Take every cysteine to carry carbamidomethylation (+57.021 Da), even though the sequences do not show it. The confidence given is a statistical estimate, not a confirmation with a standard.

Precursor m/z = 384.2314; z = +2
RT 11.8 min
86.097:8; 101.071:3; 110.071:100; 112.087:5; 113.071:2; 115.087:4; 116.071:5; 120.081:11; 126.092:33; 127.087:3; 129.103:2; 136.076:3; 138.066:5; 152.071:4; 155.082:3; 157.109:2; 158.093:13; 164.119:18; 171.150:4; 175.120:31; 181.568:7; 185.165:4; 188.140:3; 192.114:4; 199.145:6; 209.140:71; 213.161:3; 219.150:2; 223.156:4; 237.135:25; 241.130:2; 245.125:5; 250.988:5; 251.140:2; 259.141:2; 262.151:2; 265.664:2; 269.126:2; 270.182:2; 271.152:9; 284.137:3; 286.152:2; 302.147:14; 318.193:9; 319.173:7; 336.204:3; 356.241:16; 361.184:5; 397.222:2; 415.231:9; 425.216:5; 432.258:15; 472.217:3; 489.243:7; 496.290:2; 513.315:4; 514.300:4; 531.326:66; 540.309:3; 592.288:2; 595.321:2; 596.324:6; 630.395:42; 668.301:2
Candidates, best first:
* HVVLGSR [almost certain, 99%]
Formula: C33H58N12O9
Calculated monoisotopic mass: 766.4450 Da
Mass error: +4.3 ppm
Protein: Lysophospholipase NTE1 (NTE1, Q04958)
Position in protein: 561-567
Organism: Saccharomyces cerevisiae
Observed mass: 766.448 Da
Order taken from the database: none
Fragment annotation: 175.120 y1, 262.151 y2, 319.173 y3, 432.258 y4, 531.326 y5, 630.395 y6, 237.135 b2, 336.204 b3, 157.109 y1-H2O, 158.093 y1-NH3, 245.125 y2-NH3, 302.147 y3-NH3, 415.231 y4-NH3, 513.315 y5-H2O, 514.300 y5-NH3, 318.193 b3-H2O, 209.140 a2, 171.150 int(VV-CO), 185.165 int(VL-CO), 199.145 int(VV), 213.161 int(VL), 270.182 int(VLG), 86.097 immonium L/I, 110.071 immonium H, 112.087 immonium R-NH3

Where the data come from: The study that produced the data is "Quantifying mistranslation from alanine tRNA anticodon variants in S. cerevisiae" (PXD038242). The sample derives from Saccharomyces cerevisiae. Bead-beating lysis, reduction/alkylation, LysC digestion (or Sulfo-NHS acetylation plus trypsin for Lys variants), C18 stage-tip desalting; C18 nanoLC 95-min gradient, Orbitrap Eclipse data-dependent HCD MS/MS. Experimental condition: material: cells; medium: medium lacking leucine and uracil. Protein cleavage by trypsin. MS instrument: Orbitrap Eclipse | fragmentation: HCD.